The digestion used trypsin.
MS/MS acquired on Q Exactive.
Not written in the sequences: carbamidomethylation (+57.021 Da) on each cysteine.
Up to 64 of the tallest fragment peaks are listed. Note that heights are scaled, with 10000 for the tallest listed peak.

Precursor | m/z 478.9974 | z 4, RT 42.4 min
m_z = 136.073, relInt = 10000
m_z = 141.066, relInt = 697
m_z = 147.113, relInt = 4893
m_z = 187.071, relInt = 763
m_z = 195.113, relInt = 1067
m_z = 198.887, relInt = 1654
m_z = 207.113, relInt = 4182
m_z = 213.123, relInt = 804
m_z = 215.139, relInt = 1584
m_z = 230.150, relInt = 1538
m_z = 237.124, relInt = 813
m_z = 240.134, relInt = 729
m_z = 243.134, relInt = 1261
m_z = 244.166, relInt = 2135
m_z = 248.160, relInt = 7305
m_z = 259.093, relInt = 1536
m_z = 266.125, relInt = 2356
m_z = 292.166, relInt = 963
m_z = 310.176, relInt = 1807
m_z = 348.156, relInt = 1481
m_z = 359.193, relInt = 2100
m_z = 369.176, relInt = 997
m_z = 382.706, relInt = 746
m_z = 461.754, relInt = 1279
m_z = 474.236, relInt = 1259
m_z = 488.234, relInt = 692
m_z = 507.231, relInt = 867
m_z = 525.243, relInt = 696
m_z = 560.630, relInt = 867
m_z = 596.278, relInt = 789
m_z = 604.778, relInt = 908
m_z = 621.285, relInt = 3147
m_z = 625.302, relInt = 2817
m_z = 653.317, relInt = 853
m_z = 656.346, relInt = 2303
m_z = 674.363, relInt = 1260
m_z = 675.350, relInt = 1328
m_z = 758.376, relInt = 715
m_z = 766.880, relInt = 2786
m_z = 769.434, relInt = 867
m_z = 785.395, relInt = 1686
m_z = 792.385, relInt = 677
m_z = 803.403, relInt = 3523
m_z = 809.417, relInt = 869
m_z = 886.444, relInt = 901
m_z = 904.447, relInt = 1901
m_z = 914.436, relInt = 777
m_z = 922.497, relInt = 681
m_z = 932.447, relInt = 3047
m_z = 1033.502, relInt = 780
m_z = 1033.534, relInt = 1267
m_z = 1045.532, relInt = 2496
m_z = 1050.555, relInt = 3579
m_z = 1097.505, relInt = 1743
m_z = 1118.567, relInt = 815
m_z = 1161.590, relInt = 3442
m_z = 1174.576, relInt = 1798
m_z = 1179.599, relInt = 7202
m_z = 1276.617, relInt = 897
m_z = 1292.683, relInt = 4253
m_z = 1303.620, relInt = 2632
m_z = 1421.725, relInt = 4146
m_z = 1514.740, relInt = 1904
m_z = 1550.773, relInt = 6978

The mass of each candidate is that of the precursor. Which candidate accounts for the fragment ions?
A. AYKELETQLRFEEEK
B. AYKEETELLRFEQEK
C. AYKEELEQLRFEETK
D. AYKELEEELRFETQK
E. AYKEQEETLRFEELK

AYKEELEQLRFEETK, listed as C. Matches among the b and y ions: 4 for A, 5 for B, 12 for C, 5 for D and 3 for E.

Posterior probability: 99%
Assignments:
136.073 immonium Y
248.160 y2
1179.599 y9
1550.773 y12
147.113 y1
1292.683 y10
207.113 a2
1421.725 y11
1050.555 y8
1161.590 y9-H2O
621.285 b5
766.880 y12-H2O 2+
359.193 y3-H2O
215.139 internal EL-CO
230.150 y2-H2O
259.093 internal EE
461.754 y7 2+
1033.534 y8-NH3
243.134 internal EL
474.236 b4-H2O
292.166 internal YK
809.417 y6
653.317 y5
488.234 y4-H2O
922.497 y7
792.385 y6-NH3